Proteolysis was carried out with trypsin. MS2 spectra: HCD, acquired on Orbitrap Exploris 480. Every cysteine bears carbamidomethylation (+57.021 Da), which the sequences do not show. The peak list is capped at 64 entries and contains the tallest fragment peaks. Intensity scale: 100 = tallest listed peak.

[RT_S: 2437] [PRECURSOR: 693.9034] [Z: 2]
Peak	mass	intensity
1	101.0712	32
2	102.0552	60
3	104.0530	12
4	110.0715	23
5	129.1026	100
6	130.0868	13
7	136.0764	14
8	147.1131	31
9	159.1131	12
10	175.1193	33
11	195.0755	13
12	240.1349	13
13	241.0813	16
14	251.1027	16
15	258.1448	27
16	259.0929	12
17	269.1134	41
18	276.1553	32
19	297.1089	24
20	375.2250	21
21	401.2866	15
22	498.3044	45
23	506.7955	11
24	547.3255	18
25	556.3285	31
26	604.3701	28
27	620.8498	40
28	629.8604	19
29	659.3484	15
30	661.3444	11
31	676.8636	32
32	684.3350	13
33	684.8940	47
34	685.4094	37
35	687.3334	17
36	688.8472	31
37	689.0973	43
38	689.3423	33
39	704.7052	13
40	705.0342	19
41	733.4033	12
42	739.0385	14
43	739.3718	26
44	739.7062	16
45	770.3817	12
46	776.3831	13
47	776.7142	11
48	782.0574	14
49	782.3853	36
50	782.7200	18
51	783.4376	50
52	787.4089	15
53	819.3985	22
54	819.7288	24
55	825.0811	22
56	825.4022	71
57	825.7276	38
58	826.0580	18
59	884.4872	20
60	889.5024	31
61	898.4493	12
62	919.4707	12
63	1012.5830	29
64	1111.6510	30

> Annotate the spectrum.
147.1131 is y1, 276.1553 is y2, 375.2250 is y3, 604.3701 is y5, 889.5024 is y8, 498.3044 is b4, 783.4376 is b7, 884.4872 is b8, 1012.5830 is b9, 506.7955 is b9^2, 1111.6510 is b10, 556.3285 is b10^2, 620.8498 is b11^2, 129.1026 is y1-H2O, 130.0868 is y1-NH3, 258.1448 is y2-H2O, 547.3255 is b10-H2O^2, 684.8940 is precursor-H2O^2, 102.0552 is E immonium

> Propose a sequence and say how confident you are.
LIRN(deam)GLDTKVEK
How sure: confident, 99%

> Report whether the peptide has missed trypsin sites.
2, C-terminal to R3 and K9.

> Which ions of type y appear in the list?
y1, y2, y3, y5 and y8.